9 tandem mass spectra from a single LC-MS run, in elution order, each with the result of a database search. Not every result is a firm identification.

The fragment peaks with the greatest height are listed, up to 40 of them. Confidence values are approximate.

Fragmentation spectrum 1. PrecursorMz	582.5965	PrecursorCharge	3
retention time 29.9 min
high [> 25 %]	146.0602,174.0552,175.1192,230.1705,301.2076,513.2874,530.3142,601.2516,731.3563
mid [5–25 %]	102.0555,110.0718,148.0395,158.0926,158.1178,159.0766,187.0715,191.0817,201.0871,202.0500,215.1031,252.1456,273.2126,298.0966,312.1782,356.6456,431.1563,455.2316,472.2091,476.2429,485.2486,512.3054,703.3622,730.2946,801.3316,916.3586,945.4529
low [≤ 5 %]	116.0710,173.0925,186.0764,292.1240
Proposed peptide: [+229.1629]-APDW[+31.9898]VDAEEC[+57.0215]HR, probability 90%
Taxon: Mus musculus
Residues whose order the peaks leave open: P2-D3
Fragment ions:
175.1192 y1
312.1782 y2
472.2091 y3
601.2516 y4
730.2946 y5
801.3316 y6
916.3586 y7
301.2076 b1
513.2874 b3
731.3563 b4
945.4529 b6
158.0926 y1-NH3
292.1240 y4-H2O(2+)
356.6456 y5-H2O(2+)
273.2126 a1
703.3622 a4
159.0766 int. DA-CO
173.0925 int. AE-CO
187.0715 int. DA
201.0871 int. AE
215.1031 int. VD
298.0966 int. C[+57.0215]H
431.1563 int. PDW[+31.9898]
102.0555 imm E
110.0718 imm H
230.1705 tag ion

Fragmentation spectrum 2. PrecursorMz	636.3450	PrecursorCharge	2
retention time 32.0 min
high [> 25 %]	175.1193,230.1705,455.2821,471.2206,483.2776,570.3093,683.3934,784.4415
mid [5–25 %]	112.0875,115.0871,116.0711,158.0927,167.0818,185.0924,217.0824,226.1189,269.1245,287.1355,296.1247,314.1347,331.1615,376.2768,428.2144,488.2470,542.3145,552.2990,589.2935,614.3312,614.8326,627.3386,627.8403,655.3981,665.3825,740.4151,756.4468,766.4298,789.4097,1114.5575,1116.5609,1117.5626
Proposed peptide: [+229.1629]-D[-18.0106]GVSITPSER, probability 85%
Taxon: Mus musculus
Residues whose order the peaks leave open: D1-V3, P7-E9
Fragment ions:
175.1193 y1
488.2470 y4
589.2935 y5
789.4097 y7
483.2776 b3
570.3093 b4
683.3934 b5
784.4415 b6
158.0927 y1-NH3
287.1355 y2-NH3
471.2206 y4-NH3
552.2990 b4-H2O
665.3825 b5-H2O
766.4298 b6-H2O
455.2821 a3
542.3145 a4
655.3981 a5
756.4468 a6
627.3386 prec-H2O(2+)
167.0818 int. PS-H2O
185.0924 int. PS
217.0824 int. SE
296.1247 int. PSE-H2O
314.1347 int. PSE
112.0875 imm R-NH3
230.1705 tag ion

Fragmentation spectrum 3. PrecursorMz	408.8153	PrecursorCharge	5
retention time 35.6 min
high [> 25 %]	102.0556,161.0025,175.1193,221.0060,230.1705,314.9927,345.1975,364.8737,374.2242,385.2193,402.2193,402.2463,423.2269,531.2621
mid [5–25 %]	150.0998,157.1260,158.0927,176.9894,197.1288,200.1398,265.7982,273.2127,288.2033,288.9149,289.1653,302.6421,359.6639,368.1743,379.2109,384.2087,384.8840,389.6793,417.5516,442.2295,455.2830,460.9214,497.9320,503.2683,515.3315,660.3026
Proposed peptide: [+229.1629]-DGEEIDK[+229.1629]NQINIR with a calcium ion in place of two protons (+37.947 Da) (unlocalised), probability 90%
Taxon: Mus musculus
Fragment ions:
175.1193 y1
288.2033 y2
402.2463 y3
515.3315 y4
423.2269 y8(3+)
460.9214 y9(3+)
345.1975 b1
402.2193 b2
531.2621 b3
660.3026 b4
158.0927 y1-NH3
385.2193 y3-NH3
384.2087 b2-H2O
374.2242 a2
503.2683 a3
102.0556 imm E
230.1705 tag ion

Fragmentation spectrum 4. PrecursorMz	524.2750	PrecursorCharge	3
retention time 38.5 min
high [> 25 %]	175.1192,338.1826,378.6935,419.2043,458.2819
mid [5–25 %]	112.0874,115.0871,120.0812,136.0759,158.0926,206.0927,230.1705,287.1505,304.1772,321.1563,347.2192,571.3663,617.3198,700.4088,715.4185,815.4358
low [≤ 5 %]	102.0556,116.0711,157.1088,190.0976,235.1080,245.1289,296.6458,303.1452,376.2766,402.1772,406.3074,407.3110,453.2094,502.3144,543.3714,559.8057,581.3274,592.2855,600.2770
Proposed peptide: [+229.1629]-K[+100.0160]LEDFRDYR, probability 90%
Residues whose order the peaks leave open: F5-R6
Fragment ions:
175.1192 y1
338.1826 y2
453.2094 y3
378.6935 y5(2+)
458.2819 b1
571.3663 b2
700.4088 b3
815.4358 b4
559.8057 b6(2+)
617.3198 b7(2+)
157.1088 y1-H2O
158.0926 y1-NH3
321.1563 y2-NH3
592.2855 y4-NH3
296.6458 y4-NH3(2+)
543.3714 a2
304.1772 int. FR
419.2043 int. DFR
102.0556 imm E
112.0874 imm R-NH3
120.0812 imm F
136.0759 imm Y
230.1705 tag ion

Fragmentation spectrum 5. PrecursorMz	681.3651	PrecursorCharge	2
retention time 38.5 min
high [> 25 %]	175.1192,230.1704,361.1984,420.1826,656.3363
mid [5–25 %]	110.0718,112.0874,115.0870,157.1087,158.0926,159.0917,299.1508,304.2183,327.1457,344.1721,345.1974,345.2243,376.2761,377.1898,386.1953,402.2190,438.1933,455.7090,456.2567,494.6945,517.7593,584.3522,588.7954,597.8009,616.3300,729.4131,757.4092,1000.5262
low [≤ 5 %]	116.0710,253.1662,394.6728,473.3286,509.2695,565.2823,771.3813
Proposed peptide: [+229.1629]-DLRDVGDWR selected as M+1, probability 98%
Taxon: Mus musculus
Residues whose order the peaks leave open: L2-D4, V5-D7
Fragment ions:
175.1192 y1
361.1984 y2
345.1974 b1
729.4131 b4
1000.5262 b7
157.1087 y1-H2O
158.0926 y1-NH3
344.1721 y2-NH3
112.0874 imm R-NH3
159.0917 imm W
230.1704 tag ion

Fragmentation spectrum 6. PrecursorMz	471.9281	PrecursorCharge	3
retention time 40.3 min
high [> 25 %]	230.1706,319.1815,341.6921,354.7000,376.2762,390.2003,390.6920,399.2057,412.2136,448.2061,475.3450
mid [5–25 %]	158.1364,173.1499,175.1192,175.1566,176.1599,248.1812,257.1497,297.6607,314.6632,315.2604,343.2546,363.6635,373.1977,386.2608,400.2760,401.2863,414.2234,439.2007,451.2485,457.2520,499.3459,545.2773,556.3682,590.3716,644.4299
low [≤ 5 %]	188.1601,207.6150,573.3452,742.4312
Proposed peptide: [+229.1629]-LGVTADDVK[+229.1629] with a calcium ion in place of two protons (+37.947 Da); the site is not settled, probability 90%
Taxon: Mus musculus
Fragment ions:
376.2762 y1
475.3450 y2
314.6632 y3(2+)
343.2546 b1
400.2760 b2
499.3459 b3
363.6635 y4-NH3(2+)
315.2604 a1
230.1706 tag ion

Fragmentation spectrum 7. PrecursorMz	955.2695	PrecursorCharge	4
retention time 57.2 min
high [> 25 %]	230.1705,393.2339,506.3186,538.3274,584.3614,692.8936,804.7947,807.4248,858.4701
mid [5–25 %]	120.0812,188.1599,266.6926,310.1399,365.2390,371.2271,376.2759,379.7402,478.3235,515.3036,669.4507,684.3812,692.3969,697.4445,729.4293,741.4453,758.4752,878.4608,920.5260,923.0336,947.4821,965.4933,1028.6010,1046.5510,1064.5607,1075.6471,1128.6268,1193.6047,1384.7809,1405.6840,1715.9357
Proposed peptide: [+229.1629]-YLWDASVEPDPEK[+229.1629]IPSFPPDLGFPERK[+229.1629] selected as M+1, probability 90%
Residues whose order the peaks leave open: P9-D10, P11-E12, K13-I14, P15-F17, P18-D20, L21-F23, P24-E25
Fragment ions:
376.2759 y1
266.6926 y2(2+)
758.4752 y4
379.7402 y4(2+)
1075.6471 y7
538.3274 y7(2+)
1384.7809 y10
692.8936 y10(2+)
1715.9357 y13
858.4701 y13(2+)
729.4293 y15(3+)
804.7947 y17(3+)
393.2339 b1
506.3186 b2
692.3969 b3
807.4248 b4
878.4608 b5
965.4933 b6
1064.5607 b7
1193.6047 b8
1405.6840 b10
741.4453 y4-NH3
371.2271 y4-NH3(2+)
684.3812 y10-NH3(2+)
947.4821 b6-H2O
1046.5510 b7-H2O
365.2390 a1
478.3235 a2
310.1399 int. PDP
584.3614 int. PEK[+229.1629]
697.4445 int. PEK[+229.1629]I
120.0812 imm F
230.1705 tag ion

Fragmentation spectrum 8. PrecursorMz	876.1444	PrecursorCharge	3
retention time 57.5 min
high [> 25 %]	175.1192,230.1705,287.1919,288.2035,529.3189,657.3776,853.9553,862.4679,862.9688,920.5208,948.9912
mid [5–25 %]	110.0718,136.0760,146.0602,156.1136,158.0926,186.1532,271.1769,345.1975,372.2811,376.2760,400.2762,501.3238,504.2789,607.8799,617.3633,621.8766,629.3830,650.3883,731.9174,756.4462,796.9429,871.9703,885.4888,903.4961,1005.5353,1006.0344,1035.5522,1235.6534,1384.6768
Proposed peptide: [+229.1629]-GLEQVEK[+229.1629]GYEDW[+3.9949]LLSEIR, probability 90%
Taxon: Mus musculus
Residues whose order the peaks leave open: S15-E16
Fragment ions:
175.1192 y1
288.2035 y2
504.2789 y4
617.3633 y5
920.5208 y7
1035.5522 y8
1384.6768 y11
287.1919 b1
400.2762 b2
529.3189 b3
657.3776 b4
756.4462 b5
885.4888 b6
621.8766 b7(2+)
650.3883 b8(2+)
731.9174 b9(2+)
853.9553 b11(2+)
948.9912 b12(2+)
1005.5353 b13(2+)
158.0926 y1-NH3
271.1769 y2-NH3
903.4961 y7-NH3
862.4679 y12-H2O(2+)
372.2811 a2
501.3238 a3
629.3830 a4
136.0760 imm Y
230.1705 tag ion
862.9688 y12-H2O(2+) isotope
1006.0344 b13(2+) isotope

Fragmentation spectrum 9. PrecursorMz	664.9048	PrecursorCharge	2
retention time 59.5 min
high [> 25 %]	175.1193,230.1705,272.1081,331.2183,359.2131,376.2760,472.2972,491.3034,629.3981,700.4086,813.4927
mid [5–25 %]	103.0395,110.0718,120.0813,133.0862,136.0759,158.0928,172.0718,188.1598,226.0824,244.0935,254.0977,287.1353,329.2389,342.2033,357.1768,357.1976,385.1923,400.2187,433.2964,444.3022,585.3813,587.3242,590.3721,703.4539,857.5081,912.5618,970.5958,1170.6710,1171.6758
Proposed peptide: no reliable match

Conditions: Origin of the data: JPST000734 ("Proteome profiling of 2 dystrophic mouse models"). Taxon: Mus musculus. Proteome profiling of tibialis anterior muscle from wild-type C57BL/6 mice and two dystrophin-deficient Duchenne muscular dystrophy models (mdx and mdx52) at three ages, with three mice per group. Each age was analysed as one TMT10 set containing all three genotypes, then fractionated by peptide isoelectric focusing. Sample conditions: strain: C57BL/6 background; material: tibialis anterior muscle; health: mixed: healthy and Duchenne muscular dystrophy models; time: 16 weeks of age; multiplexed genotypes: wild type, mdx, mdx52 (3 mice each); fraction: IEF fraction 33. The digest was prepared with trypsin. Data were collected with HCD fragmentation on Q Exactive.